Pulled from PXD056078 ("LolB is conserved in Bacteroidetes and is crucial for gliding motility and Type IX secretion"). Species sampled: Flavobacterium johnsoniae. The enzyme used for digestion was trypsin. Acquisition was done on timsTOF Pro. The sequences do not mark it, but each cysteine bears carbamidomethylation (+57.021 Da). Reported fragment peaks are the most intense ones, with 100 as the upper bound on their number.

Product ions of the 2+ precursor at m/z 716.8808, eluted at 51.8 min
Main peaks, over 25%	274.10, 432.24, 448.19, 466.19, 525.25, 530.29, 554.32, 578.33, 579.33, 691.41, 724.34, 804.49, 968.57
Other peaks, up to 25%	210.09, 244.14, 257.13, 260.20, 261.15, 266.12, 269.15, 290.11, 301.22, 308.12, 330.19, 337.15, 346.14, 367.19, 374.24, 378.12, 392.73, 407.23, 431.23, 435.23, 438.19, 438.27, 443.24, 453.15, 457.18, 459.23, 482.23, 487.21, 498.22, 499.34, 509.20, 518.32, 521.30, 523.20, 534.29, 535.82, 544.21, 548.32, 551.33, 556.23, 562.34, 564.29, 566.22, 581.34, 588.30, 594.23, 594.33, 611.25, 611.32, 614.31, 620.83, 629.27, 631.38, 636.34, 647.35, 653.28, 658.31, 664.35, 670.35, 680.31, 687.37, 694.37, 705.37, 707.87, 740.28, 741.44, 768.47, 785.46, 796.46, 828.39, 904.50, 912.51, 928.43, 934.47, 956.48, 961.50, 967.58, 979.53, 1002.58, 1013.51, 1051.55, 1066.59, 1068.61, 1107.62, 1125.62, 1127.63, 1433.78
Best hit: SGYGTYLLGFLNK (very strong, 99%)
Mods: none
Molecular formula: C68H101N15O19
Calculated monoisotopic mass: 1431.7398 Da
Precursor error: +5.0 ppm
Intensity explained: 34%
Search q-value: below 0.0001
Order taken from the database: S1-Y3, N12-K13
Annotation: 261.15: y2; 374.24: y3; 521.30: y4; 578.33: y5; 691.41: y6; 804.49: y7; 1068.61: y9; 1125.62: y10; 308.12: b3; 466.19: b5; 629.27: b6; 1107.62: y10-18; 554.32: y10-18^2; 636.34: y11-17^2; 664.35: y12-18^2; 290.11: b3-18; 448.19: b5-18; 611.25: b6-18; 724.34: b7-18; 438.19: a5; 707.87: precursor-18^2